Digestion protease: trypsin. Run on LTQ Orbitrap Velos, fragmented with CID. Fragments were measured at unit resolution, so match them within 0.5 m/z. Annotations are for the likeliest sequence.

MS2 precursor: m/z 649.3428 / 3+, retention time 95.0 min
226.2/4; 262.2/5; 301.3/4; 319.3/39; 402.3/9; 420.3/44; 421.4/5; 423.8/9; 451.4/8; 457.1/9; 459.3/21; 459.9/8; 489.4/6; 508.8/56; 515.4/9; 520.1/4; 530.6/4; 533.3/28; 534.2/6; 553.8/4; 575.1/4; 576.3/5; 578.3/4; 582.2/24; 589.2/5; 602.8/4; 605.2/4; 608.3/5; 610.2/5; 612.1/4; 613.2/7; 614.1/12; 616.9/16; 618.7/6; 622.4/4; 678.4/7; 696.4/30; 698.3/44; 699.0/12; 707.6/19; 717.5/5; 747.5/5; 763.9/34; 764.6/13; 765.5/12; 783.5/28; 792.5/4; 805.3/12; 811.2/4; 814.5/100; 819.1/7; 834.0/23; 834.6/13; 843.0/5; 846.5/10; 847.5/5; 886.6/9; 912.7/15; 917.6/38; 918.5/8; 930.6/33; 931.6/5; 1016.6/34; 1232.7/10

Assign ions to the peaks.
y2 (262.2), y3 (319.3), y5 (533.3), y6 (696.4), y7 (783.5), y8 (930.6), b4 (717.5), b5 (846.5), b5++ (423.8), b6 (917.6), b7 (1016.6), b7++ (508.8), b8++ (582.2), b10++ (707.6), b12++ (814.5), b13++ (843.0), b14++ (886.6), y3-H2O (301.3), y4-H2O (402.3), y6-H2O (678.4), b2-H2O (489.4), b9-H2O (1232.7), b9-H2O++ (616.9), b10-H2O++ (698.3), b13-H2O++ (834.0), y4 or b1 (420.3), y9++ or y5-H2O (515.4), y14++ or b11++ (763.9), y5 M+1 (534.2), b5 M+1 (847.5), b6 M+1 (918.5), y8 M+1 (931.6)

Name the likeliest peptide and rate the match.
[iTRAQ8plex]-DSPIEAVFSYLTGSR [high]

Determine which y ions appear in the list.
y2, y3, y5, y6, y7 and y8.